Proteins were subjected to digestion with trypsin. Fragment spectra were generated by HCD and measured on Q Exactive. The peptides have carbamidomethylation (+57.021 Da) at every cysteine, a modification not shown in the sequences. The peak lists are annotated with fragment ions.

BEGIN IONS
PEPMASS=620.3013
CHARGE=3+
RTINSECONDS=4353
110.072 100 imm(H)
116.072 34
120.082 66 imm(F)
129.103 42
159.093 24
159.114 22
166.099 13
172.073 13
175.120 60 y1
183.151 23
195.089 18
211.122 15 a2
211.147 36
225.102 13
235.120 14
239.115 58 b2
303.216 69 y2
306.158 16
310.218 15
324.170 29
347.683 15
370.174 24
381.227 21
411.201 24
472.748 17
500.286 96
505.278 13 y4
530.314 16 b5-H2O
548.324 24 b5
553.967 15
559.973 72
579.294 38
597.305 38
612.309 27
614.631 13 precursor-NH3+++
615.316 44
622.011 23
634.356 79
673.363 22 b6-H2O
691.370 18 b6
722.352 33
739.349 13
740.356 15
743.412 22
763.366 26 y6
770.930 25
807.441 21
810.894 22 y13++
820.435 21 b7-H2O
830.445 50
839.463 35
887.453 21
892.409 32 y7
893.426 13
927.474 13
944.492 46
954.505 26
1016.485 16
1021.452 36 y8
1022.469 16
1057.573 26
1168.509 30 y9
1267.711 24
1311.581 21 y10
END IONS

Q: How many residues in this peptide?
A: 15 amino acid residues.

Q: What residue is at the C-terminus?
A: It is arginine (R).

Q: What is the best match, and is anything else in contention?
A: HTPLVE[Methyl]FEEEESDKR
Conf.: probable, 90%

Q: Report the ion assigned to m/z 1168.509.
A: m/z: 1168.509 | Ion: y9 | Description: the last 9 residues (FEEEESDKR), charge 1+

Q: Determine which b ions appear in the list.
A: b2, b5 and b6.

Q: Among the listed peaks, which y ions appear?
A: y1, y2, y4, y6, y7, y8, y9, y10 and y13.